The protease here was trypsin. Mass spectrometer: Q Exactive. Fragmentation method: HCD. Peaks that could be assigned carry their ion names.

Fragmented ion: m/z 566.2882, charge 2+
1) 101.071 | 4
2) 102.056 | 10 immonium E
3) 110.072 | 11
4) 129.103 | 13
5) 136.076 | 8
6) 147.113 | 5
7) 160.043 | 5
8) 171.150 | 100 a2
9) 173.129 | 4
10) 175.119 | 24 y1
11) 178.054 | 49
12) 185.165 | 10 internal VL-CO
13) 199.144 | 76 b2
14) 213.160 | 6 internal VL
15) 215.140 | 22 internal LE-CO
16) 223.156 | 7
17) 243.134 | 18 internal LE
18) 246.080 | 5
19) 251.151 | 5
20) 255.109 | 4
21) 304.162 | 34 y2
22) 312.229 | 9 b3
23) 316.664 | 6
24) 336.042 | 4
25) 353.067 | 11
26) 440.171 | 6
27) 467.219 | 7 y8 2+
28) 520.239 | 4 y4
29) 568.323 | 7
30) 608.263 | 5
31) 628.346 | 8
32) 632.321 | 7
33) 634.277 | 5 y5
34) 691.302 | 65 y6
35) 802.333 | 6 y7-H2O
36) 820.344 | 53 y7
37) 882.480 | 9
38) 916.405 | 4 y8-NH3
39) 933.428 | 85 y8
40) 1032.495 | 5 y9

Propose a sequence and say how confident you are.
- VVLEGNTDER (very strong, 99%)